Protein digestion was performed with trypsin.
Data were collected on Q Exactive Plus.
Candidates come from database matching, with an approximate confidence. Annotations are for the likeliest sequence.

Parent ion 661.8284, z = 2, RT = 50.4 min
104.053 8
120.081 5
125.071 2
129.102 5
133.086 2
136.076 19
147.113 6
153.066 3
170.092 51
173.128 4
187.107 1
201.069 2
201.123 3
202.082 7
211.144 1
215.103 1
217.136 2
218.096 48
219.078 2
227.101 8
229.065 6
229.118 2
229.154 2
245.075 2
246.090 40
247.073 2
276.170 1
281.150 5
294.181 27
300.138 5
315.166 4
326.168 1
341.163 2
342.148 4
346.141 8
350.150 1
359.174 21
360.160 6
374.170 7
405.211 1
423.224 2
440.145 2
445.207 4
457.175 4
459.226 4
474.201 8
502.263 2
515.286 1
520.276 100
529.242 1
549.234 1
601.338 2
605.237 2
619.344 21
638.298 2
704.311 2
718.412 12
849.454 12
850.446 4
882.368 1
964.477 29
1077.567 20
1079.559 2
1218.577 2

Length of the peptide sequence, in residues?
Residues: 11.

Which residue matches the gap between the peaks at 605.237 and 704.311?
Taking the difference yields 99.074, in agreement with valine (V), residue mass 99.068.

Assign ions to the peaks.
147.113 is y1 +K, 294.181 is y2 +F, 423.224 is y3 +E, 520.276 is y4 +P, 619.344 is y5 +V, 718.412 is y6 +V, 849.454 is y7 +M, 964.477 is y8 +D, 1077.567 is y9 +L, 246.090 is b2 +NM, 359.174 is b3 +L, 474.201 is b4 +D, 605.237 is b5 +M, 704.311 is b6 +V, 129.102 is y1-H2O, 276.170 is y2-H2O, 405.211 is y3-H2O, 502.263 is y4-H2O, 601.338 is y5-H2O, 229.065 is b2-NH3, 341.163 is b3-H2O, 342.148 is b3-NH3, 457.175 is b4-NH3, 218.096 is a2, 201.123 is LD-CO internal, 219.078 is DM-CO internal, 227.101 is PE internal, 229.118 is LD internal, 247.073 is DM internal, 326.168 is VPE internal, 346.141 is DMV internal, 360.160 is MLD internal, 374.170 is PEF internal, 459.226 is LDMV internal, 104.053 is M immonium, 120.081 is F immonium

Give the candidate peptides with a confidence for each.
NMLDMVVPEFK
Assignment confidence: confident